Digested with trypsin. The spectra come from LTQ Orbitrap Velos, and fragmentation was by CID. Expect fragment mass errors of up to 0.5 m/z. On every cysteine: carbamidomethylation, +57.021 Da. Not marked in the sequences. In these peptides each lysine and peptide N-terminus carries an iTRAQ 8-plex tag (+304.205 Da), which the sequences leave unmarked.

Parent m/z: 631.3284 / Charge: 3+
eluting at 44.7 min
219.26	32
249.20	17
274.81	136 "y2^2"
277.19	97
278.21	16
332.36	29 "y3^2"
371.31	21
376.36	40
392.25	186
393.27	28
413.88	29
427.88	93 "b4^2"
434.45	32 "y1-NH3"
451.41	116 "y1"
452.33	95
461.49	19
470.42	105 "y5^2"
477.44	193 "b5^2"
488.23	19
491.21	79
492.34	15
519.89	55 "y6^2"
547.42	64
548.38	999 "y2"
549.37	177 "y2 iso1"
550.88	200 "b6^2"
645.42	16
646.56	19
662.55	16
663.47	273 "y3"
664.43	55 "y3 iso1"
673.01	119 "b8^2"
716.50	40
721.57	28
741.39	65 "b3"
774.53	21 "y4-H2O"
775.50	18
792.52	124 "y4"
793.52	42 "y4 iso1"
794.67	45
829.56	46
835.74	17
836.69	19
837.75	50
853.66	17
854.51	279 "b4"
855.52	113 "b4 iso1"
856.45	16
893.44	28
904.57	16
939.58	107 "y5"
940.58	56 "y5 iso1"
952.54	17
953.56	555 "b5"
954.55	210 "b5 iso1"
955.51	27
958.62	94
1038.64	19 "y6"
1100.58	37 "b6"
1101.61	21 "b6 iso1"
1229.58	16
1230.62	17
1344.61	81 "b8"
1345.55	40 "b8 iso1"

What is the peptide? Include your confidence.
M[+15.9949]CEIVFEDPK
Reliability: near certain, 99%

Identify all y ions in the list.
y1, y2, y3, y4, y5 and y6.

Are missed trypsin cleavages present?
No.

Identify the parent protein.
Bifunctional glutamate/proline--tRNA ligase (Eprs1, A0A8I6GJ92, Rattus norvegicus), residues 1258 to 1267; the same sequence is also encoded elsewhere (other genes: 1).